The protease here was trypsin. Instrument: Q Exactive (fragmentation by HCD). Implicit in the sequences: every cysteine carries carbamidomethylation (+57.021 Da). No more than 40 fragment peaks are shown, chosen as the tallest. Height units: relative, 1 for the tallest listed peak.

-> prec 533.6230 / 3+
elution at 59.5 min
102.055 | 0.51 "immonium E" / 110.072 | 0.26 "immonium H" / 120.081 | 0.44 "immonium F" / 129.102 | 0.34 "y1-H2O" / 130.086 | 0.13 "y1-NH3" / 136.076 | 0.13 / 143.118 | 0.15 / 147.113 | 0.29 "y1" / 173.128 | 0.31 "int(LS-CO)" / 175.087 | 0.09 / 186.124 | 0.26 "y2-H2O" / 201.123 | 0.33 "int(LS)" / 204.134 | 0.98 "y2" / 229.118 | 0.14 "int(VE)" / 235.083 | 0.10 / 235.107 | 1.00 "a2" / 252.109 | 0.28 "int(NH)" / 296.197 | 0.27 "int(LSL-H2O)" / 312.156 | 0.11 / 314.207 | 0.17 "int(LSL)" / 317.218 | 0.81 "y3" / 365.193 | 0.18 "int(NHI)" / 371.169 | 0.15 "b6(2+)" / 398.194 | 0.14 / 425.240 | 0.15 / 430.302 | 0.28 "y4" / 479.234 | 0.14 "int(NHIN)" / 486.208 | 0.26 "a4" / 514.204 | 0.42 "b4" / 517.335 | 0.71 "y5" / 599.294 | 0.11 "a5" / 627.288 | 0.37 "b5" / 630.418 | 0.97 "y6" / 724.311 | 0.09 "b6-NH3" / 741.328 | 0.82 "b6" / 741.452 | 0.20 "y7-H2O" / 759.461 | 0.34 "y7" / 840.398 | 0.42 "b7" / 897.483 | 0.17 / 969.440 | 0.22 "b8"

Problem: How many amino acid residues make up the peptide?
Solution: A total of 14 residues.

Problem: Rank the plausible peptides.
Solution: DFNHINVELSLLGK
Assignment confidence: very high

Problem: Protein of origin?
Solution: Large ribosomal subunit protein uL6 (Rpl9, P51410), residues 37 to 50 (not unique: other genes encoding it, 1).